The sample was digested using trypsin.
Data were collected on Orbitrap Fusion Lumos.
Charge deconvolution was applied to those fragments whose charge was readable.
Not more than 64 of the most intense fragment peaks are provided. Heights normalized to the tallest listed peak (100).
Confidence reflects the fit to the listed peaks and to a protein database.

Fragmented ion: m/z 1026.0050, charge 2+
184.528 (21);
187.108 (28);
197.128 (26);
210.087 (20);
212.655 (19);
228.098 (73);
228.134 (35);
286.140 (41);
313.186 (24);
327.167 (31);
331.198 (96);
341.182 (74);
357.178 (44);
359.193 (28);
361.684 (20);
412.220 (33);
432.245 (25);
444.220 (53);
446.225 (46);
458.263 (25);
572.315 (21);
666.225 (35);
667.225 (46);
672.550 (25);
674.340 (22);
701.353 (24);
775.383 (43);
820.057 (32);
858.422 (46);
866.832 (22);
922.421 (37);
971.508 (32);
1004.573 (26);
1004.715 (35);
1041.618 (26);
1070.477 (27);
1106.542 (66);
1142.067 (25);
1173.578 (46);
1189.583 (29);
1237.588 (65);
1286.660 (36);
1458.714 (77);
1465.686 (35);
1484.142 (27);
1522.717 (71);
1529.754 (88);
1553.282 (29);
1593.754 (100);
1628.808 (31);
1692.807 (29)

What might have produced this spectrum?
1. GSTIVAGDIMAIM[Oxidation]TLDDPSK (99%)

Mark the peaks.
y3 331.198
y4 446.225
y6 674.340
y7 775.383
y8 922.421
y10 1106.542
y11 1237.588
y13 1465.686
y14 1522.717
y15 1593.754
y16 1692.807
b4 359.193
b5 458.263
b8 701.353
y3-H2O 313.186
y8-CH4SO 858.422
y9-CH4SO 971.508
y11-CH4SO 1173.578
y12-CH4SO 1286.660
y14-CH4SO 1458.714
y15-CH4SO 1529.754
b3-H2O 228.098
b4-H2O 341.182
internal VAG 228.134
internal GDI 286.140
internal AGDI 357.178

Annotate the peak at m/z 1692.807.
Ion y16 is the peak at m/z 1692.807: the last 16 residues (VAGDIMAIMTLDDPSK), charge 1+.

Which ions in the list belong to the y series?
y3, y4, y6, y7, y8, y10, y11, y13, y14, y15 and y16.

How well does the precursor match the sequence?
Error in ppm: -0.4 (calculated m/z 1026.0054).